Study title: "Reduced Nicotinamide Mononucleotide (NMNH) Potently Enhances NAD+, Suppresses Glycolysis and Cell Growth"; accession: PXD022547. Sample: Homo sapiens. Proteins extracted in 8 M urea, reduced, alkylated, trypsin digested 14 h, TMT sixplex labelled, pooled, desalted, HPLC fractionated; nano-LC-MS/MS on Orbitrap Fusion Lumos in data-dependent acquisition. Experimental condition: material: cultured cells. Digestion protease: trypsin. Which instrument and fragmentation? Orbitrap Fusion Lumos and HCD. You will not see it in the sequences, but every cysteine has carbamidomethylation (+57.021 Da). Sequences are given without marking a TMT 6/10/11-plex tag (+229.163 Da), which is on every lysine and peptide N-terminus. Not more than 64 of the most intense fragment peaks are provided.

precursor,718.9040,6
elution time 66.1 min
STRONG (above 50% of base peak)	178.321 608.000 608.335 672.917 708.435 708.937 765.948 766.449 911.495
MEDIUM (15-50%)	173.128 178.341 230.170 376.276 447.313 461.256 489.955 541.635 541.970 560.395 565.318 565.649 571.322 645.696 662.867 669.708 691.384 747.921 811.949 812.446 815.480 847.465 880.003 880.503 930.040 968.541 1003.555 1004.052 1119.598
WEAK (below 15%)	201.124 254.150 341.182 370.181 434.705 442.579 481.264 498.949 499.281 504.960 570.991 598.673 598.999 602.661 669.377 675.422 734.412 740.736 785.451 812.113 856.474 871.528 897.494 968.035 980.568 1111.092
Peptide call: NHEEEVKGLQAQIASSGLTVEVDAPKSQDLAK - almost certain
Mods: only the fixed ones
Calculated mass: 4307.3784 Da
Intensity explained: 76%
Bond coverage: 19 of 31
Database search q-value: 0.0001
Source protein: Keratin, type I cytoskeletal 18 (KRT18, P05783)
Observed mass: 4307.380 Da
Labelled peaks: [(173.128, "int. TV-CO"), (201.124, "int. TV"), (230.170, "tag ion"), (370.181, "b4++"), (376.276, "y1"), (434.705, "b5++"), (447.313, "y2"), (461.256, "b8+++"), (498.949, "b9+++"), (499.281, "b9+++ 13C"), (541.635, "b10+++"), (541.970, "b10+++ 13C"), (560.395, "y3"), (565.318, "b11+++"), (565.649, "b11+++ 13C"), (608.000, "b12+++"), (608.335, "b12+++ 13C"), (645.696, "b13+++"), (662.867, "b7++"), (669.377, "b14+++"), (669.708, "b14+++ 13C"), (672.917, "y8++"), (675.422, "y4"), (691.384, "b8++"), (708.435, "y9++"), (708.937, "y9++ 13C"), (747.921, "b9++"), (765.948, "y10++"), (766.449, "y10++ 13C"), (811.949, "b10++"), (815.480, "y11++"), (847.465, "b11++"), (880.003, "y12++"), (880.503, "y12++ 13C"), (911.495, "b12++"), (968.035, "b13++"), (968.541, "b13++ 13C"), (1003.555, "b14++"), (1004.052, "b14++ 13C")]